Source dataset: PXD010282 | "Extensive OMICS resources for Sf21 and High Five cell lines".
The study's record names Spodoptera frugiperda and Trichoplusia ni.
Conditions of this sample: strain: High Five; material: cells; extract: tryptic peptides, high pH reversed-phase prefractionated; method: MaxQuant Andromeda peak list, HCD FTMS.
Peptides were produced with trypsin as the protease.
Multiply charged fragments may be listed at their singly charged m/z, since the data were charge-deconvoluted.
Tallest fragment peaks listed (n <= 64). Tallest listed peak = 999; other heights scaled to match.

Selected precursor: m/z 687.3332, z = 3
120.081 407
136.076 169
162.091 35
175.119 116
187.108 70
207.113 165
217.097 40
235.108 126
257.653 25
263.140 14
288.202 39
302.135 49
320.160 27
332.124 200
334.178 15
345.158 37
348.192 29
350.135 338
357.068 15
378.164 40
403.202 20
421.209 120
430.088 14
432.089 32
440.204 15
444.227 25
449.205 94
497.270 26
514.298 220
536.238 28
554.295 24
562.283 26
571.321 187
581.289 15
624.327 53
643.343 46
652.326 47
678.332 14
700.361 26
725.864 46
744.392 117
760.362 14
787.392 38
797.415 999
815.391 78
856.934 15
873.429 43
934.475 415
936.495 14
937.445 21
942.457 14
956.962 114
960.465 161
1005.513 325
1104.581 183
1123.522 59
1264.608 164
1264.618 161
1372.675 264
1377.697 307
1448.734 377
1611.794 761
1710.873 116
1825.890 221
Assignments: y1 +R = 175.119 | y5 = 571.321 | y6 +E = 700.361 | y7 +P = 797.415 | y8 +H = 934.475 | y9 +A = 1005.513 | y10 +V = 1104.581 | y11 +C(cam) = 1264.608 | y12 +L = 1377.697 | y13 +A = 1448.734 | y14 +Y = 1611.794 | y15 +V = 1710.873 | y16 +D = 1825.890 | y17++ +S = 956.962 | b2 +FS = 235.108 | b3 +D = 350.135 | b4 +V = 449.205 | y5-NH3 = 554.295 | b2-H2O = 217.097 | b3-H2O = 332.124 | a2 = 207.113 | a4 = 421.209 | VY internal = 263.140 | SDV internal = 302.135 | VYA internal = 334.178 | ALC(cam) internal = 345.158 | YAL internal = 348.192 | DVY internal = 378.164 | ALC(cam)V internal = 444.227 | immonium F = 120.081 | immonium Y = 136.076
Possible identities: {"FSDVYALC(cam)VAHPEPLADR": "99%"}
PTMs: carbamidomethylation on C8; Precursor mass error: -2.7 ppm; Cleavages seen: 14 of 17; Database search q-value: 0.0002; Measured neutral mass: 2058.978 Da